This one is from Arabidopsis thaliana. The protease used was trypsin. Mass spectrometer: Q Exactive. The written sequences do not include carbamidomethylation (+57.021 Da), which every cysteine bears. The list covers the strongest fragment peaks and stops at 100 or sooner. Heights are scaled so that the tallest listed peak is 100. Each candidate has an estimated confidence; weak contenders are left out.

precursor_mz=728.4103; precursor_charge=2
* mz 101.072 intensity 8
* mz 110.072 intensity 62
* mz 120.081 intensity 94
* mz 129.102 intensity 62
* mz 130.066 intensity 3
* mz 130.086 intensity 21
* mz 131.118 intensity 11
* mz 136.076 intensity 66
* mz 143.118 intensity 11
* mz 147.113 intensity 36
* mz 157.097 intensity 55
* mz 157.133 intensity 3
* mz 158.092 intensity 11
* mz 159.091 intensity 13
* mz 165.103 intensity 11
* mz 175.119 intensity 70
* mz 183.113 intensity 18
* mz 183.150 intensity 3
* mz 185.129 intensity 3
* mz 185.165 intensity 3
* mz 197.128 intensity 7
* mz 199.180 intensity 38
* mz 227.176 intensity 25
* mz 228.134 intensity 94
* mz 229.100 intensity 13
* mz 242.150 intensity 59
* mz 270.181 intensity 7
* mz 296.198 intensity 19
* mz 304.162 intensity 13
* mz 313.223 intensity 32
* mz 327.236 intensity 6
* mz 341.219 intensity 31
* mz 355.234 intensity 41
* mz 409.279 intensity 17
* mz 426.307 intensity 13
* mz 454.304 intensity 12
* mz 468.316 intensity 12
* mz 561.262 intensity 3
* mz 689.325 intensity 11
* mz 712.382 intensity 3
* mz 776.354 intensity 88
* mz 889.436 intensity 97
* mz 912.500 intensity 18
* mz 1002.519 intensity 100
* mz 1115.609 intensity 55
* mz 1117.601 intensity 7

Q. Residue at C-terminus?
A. Arginine, written R.

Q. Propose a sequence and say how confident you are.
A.
#1 VGALLLLSQQEER (99%)

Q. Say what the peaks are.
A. 101.072 (imm(Q)); 129.102 (a2); 157.097 (b2); 157.133 (internal AL-CO); 158.092 (y1-NH3); 175.119 (y1); 185.129 (internal AL); 199.180 (internal LL-CO); 227.176 (internal LL); 228.134 (b3); 242.150 (internal GAL); 304.162 (y2); 313.223 (a4); 341.219 (b4); 355.234 (internal GALL); 426.307 (a5); 454.304 (b5); 561.262 (y4); 689.325 (y5); 776.354 (y6); 889.436 (y7); 1002.519 (y8); 1115.609 (y9)

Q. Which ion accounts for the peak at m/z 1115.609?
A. The identity of the m/z 1115.609 peak is y9: the last 9 residues (LLLSQQEER), charge 1+.